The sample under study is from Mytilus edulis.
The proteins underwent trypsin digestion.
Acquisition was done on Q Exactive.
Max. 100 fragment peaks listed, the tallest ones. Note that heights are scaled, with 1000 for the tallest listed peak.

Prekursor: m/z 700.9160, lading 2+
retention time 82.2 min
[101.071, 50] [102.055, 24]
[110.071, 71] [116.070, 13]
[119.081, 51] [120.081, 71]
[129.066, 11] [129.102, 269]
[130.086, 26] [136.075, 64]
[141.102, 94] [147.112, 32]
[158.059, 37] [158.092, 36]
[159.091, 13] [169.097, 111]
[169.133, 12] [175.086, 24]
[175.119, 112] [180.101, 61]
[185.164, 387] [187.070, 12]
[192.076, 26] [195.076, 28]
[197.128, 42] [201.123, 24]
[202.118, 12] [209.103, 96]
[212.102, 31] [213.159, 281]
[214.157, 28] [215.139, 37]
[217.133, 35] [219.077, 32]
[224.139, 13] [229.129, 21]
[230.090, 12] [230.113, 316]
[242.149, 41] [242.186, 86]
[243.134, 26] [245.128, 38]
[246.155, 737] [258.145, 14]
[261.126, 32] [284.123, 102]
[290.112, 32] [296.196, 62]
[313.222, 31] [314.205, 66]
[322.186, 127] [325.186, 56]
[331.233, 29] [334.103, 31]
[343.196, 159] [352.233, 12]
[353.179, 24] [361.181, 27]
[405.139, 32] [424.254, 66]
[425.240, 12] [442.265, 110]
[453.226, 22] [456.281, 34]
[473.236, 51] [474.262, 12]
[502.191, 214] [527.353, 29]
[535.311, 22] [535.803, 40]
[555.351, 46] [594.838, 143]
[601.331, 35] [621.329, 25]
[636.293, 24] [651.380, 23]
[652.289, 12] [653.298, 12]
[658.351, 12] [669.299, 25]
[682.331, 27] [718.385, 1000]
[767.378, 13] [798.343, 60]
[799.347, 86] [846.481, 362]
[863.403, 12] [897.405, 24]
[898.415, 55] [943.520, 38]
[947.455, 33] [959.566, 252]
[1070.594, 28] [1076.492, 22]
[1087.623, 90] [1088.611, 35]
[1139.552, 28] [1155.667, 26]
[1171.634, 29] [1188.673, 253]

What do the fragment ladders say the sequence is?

The precursor at m/z 700.9160 with charge 2+ has a neutral mass of 1399.817 Da.

y ladder, starting at 19.018 for water plus a proton, read from the C-terminus:
y1 175.119: +156.101 = R
y2 246.155: +71.036 = A
y3 361.181: +115.026 = D
y4 474.262: +113.081 = L/I
y5 621.329: +147.067 = F
y6 718.385: +97.056 = P
y7 846.481: +128.096 = K
y8 959.566: +113.085 = L/I
y9 1087.623: +128.057 = Q
y10 1188.673: +101.050 = T
From the end of the y ladder to the whole peptide (MH+): 212.15 = a gap that fits L/I + V (order open)

Start at 1.007 (a proton) and follow the b series from the N-terminus:
b2 213.159: +212.152 = a gap that fits L/I + V (order open)
b3 314.205: +101.046 = T
b4 442.265: +128.060 = Q
b5 555.351: +113.086 = L/I
b ion 1155.667: +600.316 = residues not identified by this step
The gap from the last b ion to the whole peptide (MH+, less water) is 227.15, which corresponds to a gap that fits A + R, or K + V (order open)

Putting the steps together: [gap 212.152]TQLKPFLDAR. This is not a full sequence. Mass does not tell L from I, so L stands for either.

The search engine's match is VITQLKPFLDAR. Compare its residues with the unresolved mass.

The gap of 212.152 is VI, calculated 212.152.
The peptide's calculated mass is 1399.819 Da.

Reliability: 99%
Explained peaks: y1 (175.119), y2 (246.155), y3 (361.181), y4 (474.262), y5 (621.329), y6 (718.385), y7 (846.481), y8 (959.566), y9 (1087.623), y10 (1188.673), y10^2 (594.838), y11^2 (651.380), b2 (213.159), b3 (314.205), b4 (442.265), b5 (555.351), b10 (1155.667), y1-NH3 (158.092), y2-NH3 (229.129), y9-NH3 (1070.594), y9-H2O^2 (535.311), y9-NH3^2 (535.803), y10-NH3 (1171.634), b3-H2O (296.196), b4-H2O (424.254), b4-NH3 (425.240), a2 (185.164), a5 (527.353), int. DA (187.070), int. IT-H2O (197.128), int. TQ-CO (202.118), int. TQ-H2O (212.102), int. IT (215.139), int. PF-CO (217.133), int. TQ (230.113), int. QL (242.149), int. LK (242.186), int. PF (245.128), int. ITQ-H2O (325.186), int. ITQ (343.196), int. ITQL (456.281), int. PFLD (473.236), imm(Q) (101.071), imm(F) (120.081)